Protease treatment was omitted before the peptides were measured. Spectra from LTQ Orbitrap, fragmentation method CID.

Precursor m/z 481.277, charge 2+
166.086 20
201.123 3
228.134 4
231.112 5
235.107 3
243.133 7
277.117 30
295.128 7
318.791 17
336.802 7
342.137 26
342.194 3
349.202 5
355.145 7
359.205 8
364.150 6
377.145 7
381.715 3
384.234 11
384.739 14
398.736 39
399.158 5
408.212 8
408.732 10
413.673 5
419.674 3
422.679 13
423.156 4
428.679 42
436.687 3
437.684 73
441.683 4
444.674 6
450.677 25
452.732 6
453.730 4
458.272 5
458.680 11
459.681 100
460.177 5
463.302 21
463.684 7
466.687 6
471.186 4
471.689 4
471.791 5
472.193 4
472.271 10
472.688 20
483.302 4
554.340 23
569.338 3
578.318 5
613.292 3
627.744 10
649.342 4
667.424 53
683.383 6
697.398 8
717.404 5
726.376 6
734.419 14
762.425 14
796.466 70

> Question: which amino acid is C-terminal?
Phenylalanine, F.

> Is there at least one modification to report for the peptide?
Modifications to report: none.

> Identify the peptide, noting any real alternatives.
VQRVALEF (confidence 99%)

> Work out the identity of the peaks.
166.086 (y1); 228.134 (b2); 277.117 (y2-H2O); 295.128 (y2); 384.234 (b3); 398.736 (b7^2); 408.212 (y3); 472.271 (precursor-H2O^2); 483.302 (b4); 554.340 (b5); 578.318 (y5); 667.424 (b6); 734.419 (y6); 796.466 (b7)

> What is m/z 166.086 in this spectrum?
The peak at m/z 166.086 is assigned to y1, which represents the last residue (F), charge 1+.